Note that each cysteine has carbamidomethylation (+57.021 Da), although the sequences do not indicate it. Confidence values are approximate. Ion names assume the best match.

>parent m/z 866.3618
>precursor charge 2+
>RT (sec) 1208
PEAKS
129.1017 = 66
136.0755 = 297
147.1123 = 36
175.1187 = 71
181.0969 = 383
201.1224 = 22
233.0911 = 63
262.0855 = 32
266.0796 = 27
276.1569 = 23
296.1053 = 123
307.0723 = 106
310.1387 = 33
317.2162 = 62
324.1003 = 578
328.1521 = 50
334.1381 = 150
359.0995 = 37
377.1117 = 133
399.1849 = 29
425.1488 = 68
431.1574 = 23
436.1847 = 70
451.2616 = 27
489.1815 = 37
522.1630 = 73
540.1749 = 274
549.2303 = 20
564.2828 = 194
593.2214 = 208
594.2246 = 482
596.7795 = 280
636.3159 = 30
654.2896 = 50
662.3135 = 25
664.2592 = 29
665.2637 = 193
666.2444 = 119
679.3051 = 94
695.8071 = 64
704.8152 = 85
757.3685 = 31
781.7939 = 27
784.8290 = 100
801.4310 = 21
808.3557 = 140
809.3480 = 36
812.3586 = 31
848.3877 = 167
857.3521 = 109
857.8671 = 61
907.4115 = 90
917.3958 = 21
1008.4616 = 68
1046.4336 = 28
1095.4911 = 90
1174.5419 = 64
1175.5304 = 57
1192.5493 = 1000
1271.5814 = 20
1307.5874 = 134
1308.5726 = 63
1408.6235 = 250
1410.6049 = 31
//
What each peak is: y1+ +K (147.1123), y2+ +E (276.1569), y3+ +C (436.1847), y4+ +K (564.2828), y5+ +D (679.3051), y6+ +E (808.3557), y7+ +V (907.4115), y8+ +T (1008.4616), y9+ +S (1095.4911), y10+ +P (1192.5493), y10++ (596.7795), y11+ +D (1307.5874), y11++ (654.2896), y12+ +T (1408.6235), y12++ (704.8152), y13++ +C (784.8290), b2+ +YC (324.1003), b3+ +T (425.1488), b4+ +D (540.1749), y1-H2O+ (129.1017), y10-H2O+ (1174.5419), y10-NH3+ (1175.5304), y12-H2O++ (695.8071), b4-H2O+ (522.1630), a2+ (296.1053), p-H2O++ (857.3521), internal TV (201.1224), internal CT (262.0855), internal CTD-H2O (359.0995), internal CTD (377.1117), Imm-Y (136.0755)
Putative peptide: YCTDPSTVEDKCEK
Estimated confidence: 99%
Modified residues: only the fixed ones | Molecular formula: C70H110N18O29S2 | Theoretical neutral mass: 1730.7128 Da | Intensity explained: 63% | Bonds covered: 13 of 13 | Protein: Isoform Alpha of Pancreatic secretory granule membrane major glycoprotein GP2 (GP2, P55259-3) | Residues: 176-189 | Observed mass: 1730.709 Da | Residues whose order the peaks leave open: none

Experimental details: The protein sample was treated with trypsin for digestion.